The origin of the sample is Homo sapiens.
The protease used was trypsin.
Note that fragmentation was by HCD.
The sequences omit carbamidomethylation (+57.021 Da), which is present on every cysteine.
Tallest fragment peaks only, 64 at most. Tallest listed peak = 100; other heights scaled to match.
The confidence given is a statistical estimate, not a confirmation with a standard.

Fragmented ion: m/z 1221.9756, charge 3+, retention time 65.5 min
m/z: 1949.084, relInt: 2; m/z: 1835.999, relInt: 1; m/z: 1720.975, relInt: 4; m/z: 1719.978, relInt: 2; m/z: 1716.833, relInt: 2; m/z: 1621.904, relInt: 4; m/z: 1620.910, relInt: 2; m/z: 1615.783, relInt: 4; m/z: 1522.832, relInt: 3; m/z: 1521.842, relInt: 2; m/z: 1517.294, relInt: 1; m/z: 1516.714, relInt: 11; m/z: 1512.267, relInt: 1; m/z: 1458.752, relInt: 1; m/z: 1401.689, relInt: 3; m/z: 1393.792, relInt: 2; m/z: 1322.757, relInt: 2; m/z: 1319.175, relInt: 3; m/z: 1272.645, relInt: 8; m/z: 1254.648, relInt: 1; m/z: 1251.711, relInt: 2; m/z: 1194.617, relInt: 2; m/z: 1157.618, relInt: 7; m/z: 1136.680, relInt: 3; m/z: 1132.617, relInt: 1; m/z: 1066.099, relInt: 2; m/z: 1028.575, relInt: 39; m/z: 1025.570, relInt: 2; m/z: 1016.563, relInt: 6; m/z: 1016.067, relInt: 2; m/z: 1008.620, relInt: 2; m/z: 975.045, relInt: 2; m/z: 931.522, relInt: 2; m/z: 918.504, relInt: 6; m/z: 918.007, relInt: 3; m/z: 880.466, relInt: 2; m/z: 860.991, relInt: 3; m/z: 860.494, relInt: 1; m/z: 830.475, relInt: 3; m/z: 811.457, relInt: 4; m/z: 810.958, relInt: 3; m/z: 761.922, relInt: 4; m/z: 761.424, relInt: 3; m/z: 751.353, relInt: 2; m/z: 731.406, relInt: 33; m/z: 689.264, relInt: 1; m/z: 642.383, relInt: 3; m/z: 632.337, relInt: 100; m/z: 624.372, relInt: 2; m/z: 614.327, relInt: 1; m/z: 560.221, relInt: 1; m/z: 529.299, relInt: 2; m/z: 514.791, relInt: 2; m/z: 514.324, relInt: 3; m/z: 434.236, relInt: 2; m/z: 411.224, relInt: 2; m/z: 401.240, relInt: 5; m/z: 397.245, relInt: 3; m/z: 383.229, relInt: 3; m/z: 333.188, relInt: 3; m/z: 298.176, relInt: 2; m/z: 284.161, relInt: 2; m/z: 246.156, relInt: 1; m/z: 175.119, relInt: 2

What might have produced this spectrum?
ISTVIQPLRQNAAEVVDLTVDEDEPTVVPTTSAR (prob. 0.99)

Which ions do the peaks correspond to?
y6	632.337
y10	1028.575
y7	731.406
y14	1516.714
y12	1272.645
y11	1157.618
b17++ iso1	918.504
b19-NH3++	1016.563
b4	401.240
b15++ iso1	811.457
y15	1615.783
b14++ iso1	761.922
b16 iso1	1720.975
b14++	761.424
b6	642.383
y13	1401.689
y3	333.188
b15++	810.958
y8	830.475
b17++	918.007
b4-H2O	383.229
int PTVV	397.245
b5	514.324
b16++ iso1	860.991
b10	1136.680
b9	1008.620
y16	1716.833
y10++	514.791
y1	175.119
b19-H2O++	1016.067
b20-NH3++	1066.099
b14	1521.842
b16	1719.978
int PTV	298.176
b15	1620.910
y4	434.236
b3-H2O	284.161
b6-H2O	624.372
y9	931.522
y2	246.156
b27-NH3++	1458.752
b16++	860.494
y6-H2O	614.327